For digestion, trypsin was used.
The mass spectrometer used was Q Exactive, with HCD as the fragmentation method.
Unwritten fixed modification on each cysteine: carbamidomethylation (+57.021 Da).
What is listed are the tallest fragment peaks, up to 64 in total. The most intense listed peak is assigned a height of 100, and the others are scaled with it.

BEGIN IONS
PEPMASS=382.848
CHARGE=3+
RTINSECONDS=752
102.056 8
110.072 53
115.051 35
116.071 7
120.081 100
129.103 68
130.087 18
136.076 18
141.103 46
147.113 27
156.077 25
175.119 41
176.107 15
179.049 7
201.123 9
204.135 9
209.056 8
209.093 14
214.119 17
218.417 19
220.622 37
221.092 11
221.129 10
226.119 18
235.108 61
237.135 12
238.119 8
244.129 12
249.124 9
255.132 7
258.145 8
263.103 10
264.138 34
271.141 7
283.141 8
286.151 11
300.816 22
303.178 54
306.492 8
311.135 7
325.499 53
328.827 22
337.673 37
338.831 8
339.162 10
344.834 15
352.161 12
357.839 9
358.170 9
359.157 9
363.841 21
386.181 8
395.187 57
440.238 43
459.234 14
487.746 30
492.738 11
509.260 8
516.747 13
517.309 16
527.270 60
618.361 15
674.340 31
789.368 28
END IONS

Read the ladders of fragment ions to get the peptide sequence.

The precursor ion at m/z 382.848 carries charge 3+, so its neutral mass is 1145.522 Da.

Start at 19.018 (water plus a proton) and follow the y series from the C-terminus:
y1 175.119: +156.101 = R
y2 303.178: +128.059 = Q
y3 440.238: +137.060 = H
y4 527.270: +87.032 = S
y5 674.340: +147.070 = F
y6 789.368: +115.028 = D
The whole peptide (MH+) lies 357.16 above the last y ion, matching unidentified residues

Putting the steps together: (357.16 Da)DFSHQR. This is not a full sequence.

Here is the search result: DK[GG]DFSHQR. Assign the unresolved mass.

357.16 = DK[GG] (calculated 357.165)
Peptide mass: 1145.521 Da (calculated).

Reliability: confident
Peak identities: 175.12 is y1 | 303.18 is y2 | 440.24 is y3 | 220.62 is y3++ | 527.27 is y4 | 264.14 is y4++ | 674.34 is y5 | 337.67 is y5++ | 789.37 is y6 | 395.19 is y6++ | 358.17 is b2 | 286.15 is y2-NH3 | 509.26 is y4-H2O | 255.13 is y4-H2O++ | 386.18 is y6-H2O++ | 235.11 is int. FS | 263.10 is int. DF | 110.07 is immonium H | 120.08 is immonium F